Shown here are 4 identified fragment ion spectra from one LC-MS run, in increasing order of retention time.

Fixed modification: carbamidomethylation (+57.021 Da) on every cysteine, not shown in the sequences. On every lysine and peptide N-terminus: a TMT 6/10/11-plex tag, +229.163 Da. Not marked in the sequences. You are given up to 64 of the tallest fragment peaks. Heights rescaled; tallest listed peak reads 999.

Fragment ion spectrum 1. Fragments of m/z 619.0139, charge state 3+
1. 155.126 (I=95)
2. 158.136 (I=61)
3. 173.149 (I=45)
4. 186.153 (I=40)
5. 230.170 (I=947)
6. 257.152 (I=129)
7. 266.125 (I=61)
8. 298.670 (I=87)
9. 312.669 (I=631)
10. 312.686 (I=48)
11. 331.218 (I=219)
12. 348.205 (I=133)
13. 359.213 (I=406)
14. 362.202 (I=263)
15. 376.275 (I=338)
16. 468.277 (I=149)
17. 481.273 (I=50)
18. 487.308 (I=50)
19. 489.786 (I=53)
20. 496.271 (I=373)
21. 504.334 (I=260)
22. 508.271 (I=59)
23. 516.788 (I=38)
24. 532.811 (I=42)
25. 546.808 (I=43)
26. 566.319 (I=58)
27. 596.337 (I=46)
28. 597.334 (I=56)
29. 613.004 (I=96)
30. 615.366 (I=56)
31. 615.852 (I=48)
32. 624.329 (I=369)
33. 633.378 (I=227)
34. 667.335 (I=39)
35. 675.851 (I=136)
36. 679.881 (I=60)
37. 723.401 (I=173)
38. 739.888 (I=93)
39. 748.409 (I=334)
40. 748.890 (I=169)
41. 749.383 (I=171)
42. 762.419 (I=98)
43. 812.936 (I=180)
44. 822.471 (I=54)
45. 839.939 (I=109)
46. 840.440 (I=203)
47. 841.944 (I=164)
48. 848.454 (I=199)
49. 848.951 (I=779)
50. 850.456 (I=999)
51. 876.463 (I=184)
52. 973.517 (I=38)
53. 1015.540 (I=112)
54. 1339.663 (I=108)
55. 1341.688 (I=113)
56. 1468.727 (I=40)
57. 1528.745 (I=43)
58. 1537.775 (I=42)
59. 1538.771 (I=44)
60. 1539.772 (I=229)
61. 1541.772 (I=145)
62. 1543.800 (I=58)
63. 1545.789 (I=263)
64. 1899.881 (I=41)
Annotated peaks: [(376.275, "y1"), (504.334, "y2"), (633.378, "y3"), (762.419, "y4"), (876.463, "y5"), (516.788, "y6(2+)"), (566.319, "y7(2+)"), (615.852, "y8(2+)"), (679.881, "y9(2+)"), (748.409, "y10(2+)"), (359.213, "b1"), (496.271, "b2"), (624.329, "b3"), (312.669, "b3(2+)"), (723.401, "b4"), (362.202, "b4(2+)"), (822.471, "b5"), (489.786, "b6(2+)"), (546.808, "b7(2+)"), (675.851, "b9(2+)"), (739.888, "b10(2+)"), (487.308, "y2-17"), (615.366, "y3-18"), (1015.540, "y6-17"), (508.271, "y6-17(2+)"), (481.273, "b6-17(2+)"), (667.335, "b9-17(2+)"), (331.218, "a1"), (468.277, "a2"), (596.337, "a3"), (613.004, "prec-17(3+)"), (266.125, "internal HQ"), (230.170, "tag ion")]
First choice: EHQVVRNEEQK at M+1 0.99
Chemical formula: C73[13C]8H134N22[15N]2O25
Explained intensity: 56%
Cleavages seen: 10 of 10
Species: Homo sapiens

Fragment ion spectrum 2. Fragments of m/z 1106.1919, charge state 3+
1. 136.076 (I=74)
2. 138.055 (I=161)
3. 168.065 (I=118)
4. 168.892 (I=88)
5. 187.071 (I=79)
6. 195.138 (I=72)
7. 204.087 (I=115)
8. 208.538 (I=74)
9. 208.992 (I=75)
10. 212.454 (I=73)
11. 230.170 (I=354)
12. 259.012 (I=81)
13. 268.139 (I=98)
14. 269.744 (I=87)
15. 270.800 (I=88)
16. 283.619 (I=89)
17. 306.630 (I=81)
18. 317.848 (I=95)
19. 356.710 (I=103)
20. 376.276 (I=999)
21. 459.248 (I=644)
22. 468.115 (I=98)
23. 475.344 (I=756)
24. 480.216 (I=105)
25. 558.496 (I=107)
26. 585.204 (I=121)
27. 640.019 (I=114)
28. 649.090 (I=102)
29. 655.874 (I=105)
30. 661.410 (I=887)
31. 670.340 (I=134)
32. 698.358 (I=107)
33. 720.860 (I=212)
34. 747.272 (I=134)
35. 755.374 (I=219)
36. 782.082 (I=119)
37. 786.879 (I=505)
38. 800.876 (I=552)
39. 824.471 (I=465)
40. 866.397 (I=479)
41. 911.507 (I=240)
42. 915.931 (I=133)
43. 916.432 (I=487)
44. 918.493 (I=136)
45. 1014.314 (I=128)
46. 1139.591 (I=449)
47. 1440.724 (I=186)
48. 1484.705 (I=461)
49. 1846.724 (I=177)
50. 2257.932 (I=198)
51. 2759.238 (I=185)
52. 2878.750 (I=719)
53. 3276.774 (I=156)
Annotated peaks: [(376.276, "y1"), (475.344, "y2"), (661.410, "y4"), (824.471, "y5"), (911.507, "y6"), (1139.591, "y9"), (1484.705, "y12"), (459.248, "b6(2+)"), (670.340, "b10(2+)"), (1440.724, "b11"), (720.860, "b11(2+)"), (800.876, "b12(2+)"), (866.397, "b13(2+)"), (915.931, "b14(2+)"), (187.071, "internal EG"), (136.076, "Imm-Y"), (230.170, "tag ion"), (916.432, "b14(2+) isotope")]
First choice: SVTREDTGTYTCMVSEEGGNSYGEVK at M+2 0.90
Chemical formula: C132[13C]8H222N34[15N]2O52S2
Explained intensity: 60%
Cleavages seen: 12 of 25
Species: Homo sapiens

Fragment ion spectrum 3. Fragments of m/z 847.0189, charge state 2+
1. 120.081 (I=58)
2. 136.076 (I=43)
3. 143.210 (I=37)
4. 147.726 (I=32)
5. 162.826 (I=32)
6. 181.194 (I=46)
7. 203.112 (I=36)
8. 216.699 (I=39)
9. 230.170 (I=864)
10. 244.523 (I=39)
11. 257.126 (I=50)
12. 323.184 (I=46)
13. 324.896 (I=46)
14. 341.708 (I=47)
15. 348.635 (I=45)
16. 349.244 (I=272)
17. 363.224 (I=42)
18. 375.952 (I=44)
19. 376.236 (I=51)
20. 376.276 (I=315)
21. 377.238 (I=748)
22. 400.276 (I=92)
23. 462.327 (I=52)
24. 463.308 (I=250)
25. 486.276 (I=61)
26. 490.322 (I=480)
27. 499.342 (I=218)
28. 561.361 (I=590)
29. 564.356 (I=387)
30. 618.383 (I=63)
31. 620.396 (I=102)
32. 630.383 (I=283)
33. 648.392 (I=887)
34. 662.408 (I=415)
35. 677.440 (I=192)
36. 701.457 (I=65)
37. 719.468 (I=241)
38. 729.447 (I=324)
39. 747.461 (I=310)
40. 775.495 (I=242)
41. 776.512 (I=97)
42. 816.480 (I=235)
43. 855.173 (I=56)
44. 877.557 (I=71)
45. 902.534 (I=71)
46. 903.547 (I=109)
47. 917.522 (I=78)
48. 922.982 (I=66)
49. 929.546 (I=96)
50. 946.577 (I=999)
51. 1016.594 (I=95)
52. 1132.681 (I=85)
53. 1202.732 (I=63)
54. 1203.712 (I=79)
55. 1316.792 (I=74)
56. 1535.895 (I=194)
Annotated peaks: [(376.276, "y1"), (463.308, "y2"), (564.356, "y3"), (677.440, "y4"), (776.512, "y5"), (877.557, "y6"), (946.577, "y7"), (1132.681, "y9"), (1203.712, "y10"), (1316.792, "y11"), (377.238, "b1"), (490.322, "b2"), (561.361, "b3"), (648.392, "b4"), (747.461, "b5"), (816.480, "b6"), (917.522, "b7"), (1016.594, "b8"), (929.546, "y7-17"), (630.383, "b4-18"), (729.447, "b5-18"), (349.244, "a1"), (462.327, "a2"), (620.396, "a4"), (719.468, "a5"), (120.081, "Imm-F"), (230.170, "tag ion")]
First choice: FLASVS[-18.0106]TVLTSK 0.90
Chemical formula: C73[13C]8H135N15[15N]2O21
Explained intensity: 78%
Cleavages seen: 11 of 11
Species: Homo sapiens

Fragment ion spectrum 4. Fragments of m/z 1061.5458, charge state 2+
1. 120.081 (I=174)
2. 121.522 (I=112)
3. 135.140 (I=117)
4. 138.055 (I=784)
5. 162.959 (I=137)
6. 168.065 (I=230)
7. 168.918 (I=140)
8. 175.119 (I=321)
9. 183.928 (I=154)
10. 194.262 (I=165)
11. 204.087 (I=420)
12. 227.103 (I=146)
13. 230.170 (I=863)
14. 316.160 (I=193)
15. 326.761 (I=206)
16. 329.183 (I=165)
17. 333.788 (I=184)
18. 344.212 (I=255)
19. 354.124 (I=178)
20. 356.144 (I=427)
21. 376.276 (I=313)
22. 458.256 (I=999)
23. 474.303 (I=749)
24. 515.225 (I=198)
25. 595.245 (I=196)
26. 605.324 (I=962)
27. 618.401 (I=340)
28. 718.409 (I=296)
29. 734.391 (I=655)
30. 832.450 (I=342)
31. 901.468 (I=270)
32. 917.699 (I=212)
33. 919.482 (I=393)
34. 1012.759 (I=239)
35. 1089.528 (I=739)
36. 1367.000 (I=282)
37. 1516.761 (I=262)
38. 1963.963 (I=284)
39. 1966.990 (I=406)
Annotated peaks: [(175.119, "y1"), (474.303, "y4"), (734.391, "y6"), (1089.528, "y9"), (1516.761, "y13"), (344.212, "b1"), (458.256, "b2"), (605.324, "b3"), (718.409, "b4"), (832.450, "b5"), (919.482, "b6"), (901.468, "b6-18"), (227.103, "internal PE"), (356.144, "internal PEE"), (120.081, "Imm-F"), (230.170, "tag ion")]
First choice: NNFLNSLPEEMESLVR at M+1 0.99
Chemical formula: C89[13C]4H150N23[15N]O30S
Explained intensity: 58%
Cleavages seen: 10 of 15
Species: Homo sapiens

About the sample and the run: The sample derives from Homo sapiens. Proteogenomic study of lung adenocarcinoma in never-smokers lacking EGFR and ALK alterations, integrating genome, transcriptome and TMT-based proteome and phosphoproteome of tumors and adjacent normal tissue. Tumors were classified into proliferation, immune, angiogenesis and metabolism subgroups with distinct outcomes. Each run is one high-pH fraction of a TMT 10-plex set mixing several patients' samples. Recorded for this sample: material: lung tissue; clinical group: never-smoker lung adenocarcinoma without EGFR or ALK alteration; extract: tryptic peptides, high-pH reversed-phase fraction, global proteome; fraction: 12. Enzymatic digestion was performed using trypsin. Recorded with HCD fragmentation (instrument: Q Exactive).